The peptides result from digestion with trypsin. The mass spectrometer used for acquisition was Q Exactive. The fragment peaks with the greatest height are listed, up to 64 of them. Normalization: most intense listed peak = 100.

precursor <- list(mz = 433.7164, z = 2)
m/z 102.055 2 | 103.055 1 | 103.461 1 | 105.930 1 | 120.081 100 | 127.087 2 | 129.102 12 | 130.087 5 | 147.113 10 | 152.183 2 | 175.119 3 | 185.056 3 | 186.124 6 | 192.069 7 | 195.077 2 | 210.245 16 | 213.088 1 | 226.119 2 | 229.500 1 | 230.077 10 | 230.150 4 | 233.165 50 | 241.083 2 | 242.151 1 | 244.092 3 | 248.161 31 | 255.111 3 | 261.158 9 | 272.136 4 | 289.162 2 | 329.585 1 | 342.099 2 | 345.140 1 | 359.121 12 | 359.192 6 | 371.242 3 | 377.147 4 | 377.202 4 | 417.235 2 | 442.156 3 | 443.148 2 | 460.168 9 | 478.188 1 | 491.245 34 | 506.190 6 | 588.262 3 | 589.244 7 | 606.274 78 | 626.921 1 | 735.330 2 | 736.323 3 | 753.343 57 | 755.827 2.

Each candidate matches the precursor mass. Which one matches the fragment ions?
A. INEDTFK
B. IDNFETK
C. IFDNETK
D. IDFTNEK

Answer: C (IFDNETK). Matches (b and y ions) = 2 for A, 4 for B, 7 for C and 3 for D.

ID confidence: 99%
Marked peaks:
147.113	y1
248.161	y2
377.202	y3
491.245	y4
606.274	y5
753.343	y6
261.158	b2
129.102	y1-H2O
130.087	y1-NH3
230.150	y2-H2O
359.192	y3-H2O
588.262	y5-H2O
589.244	y5-NH3
735.330	y6-H2O
736.323	y6-NH3
233.165	a2
230.077	internal DN
244.092	internal NE
345.140	internal NET
359.121	internal DNE
377.147	internal FDN
460.168	internal DNET
506.190	internal FDNE
102.055	imm(E)
120.081	imm(F)